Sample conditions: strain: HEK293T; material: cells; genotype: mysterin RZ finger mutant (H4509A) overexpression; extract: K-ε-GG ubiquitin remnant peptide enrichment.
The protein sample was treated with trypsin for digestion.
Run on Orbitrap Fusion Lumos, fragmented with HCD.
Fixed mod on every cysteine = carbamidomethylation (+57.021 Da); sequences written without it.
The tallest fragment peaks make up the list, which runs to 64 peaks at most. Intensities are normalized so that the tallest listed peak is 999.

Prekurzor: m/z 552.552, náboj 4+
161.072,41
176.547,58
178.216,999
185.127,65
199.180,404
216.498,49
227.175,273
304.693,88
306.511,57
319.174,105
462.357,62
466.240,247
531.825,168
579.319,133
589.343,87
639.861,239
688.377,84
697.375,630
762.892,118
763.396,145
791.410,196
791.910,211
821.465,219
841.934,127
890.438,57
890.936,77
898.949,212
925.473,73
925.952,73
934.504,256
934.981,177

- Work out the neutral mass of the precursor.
  Using (m/z − 1.00728) × 4, the mass is 2206.179 Da.

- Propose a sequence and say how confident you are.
  ILIANTGMDTDKIK(gg)IFGSR - 85%; or ILIANTGMDTDK(gg)IKIFGSR - 10%

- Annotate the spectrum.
  185.127 [int(IA)] | 199.180 [a(2)] | 227.175 [b(2)] | 319.174 [y(3)] | 466.240 [y(4)] | 531.825 [y(8) 2+] | 579.319 [y(5)] | 589.343 [y(9) 2+] | 639.861 [y(10) 2+] | 688.377 [y(11)-H2O 2+] | 697.375 [y(11) 2+] | 762.892 [y(12) 2+] | 763.396 [y(12) 2+ 13C] | 791.410 [y(13) 2+] | 791.910 [y(13) 2+ 13C] | 821.465 [y(6)] | 841.934 [y(14) 2+] | 890.438 [y(15)-NH3 2+] | 890.936 [y(15)-NH3 2+ 13C] | 898.949 [y(15) 2+] | 925.473 [y(16)-H2O 2+] | 925.952 [y(16)-NH3 2+]

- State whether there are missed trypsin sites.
  Number missed: 1, directly after K12.